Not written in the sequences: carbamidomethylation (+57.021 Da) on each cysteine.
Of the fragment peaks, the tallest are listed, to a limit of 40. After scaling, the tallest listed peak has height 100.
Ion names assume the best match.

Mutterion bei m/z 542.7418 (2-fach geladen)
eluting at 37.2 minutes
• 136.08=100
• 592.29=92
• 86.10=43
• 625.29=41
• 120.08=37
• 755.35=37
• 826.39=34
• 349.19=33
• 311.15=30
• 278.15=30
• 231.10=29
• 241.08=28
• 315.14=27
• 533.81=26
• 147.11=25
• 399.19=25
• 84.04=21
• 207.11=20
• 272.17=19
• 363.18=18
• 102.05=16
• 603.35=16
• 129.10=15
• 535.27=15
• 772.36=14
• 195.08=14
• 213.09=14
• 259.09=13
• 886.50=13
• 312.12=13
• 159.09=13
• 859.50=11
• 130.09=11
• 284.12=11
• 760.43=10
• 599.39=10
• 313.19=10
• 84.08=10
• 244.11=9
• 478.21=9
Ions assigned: 147.11 is y1, 278.15 is y2, 349.19 is y3, 535.27 is y4, 592.29 is y5, 755.35 is y6, 826.39 is y7, 259.09 is b2, 129.10 is y1-18, 130.09 is y1-17, 241.08 is b2-18, 312.12 is b3-18, 102.05 is a1, 231.10 is a2, 244.11 is GW internal, 315.14 is GWA internal, 478.21 is AYGW internal, 84.04 is Imm-E-18, 84.08 is Imm-K-17, 136.08 is Imm-Y, 159.09 is Imm-W
Putative peptide: EEAYGWAMK
Confidence in the match: 99%
Modified residues: none
Calculated monoisotopic mass: 1083.4695 Da
Precursor error: -0.4 ppm
Cleavages seen: 7 of 8
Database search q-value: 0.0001
Source protein: Inositol oxygenase (SMACR_07955, A0A8S8ZPM4)
Protein positions: 292-300
Protein's organism: Sordaria macrospora
Residues whose order the peaks leave open: none

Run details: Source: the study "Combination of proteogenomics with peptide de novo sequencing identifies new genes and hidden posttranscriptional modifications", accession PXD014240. The biological source of the sample is Sordaria macrospora. Cleaved with trypsin.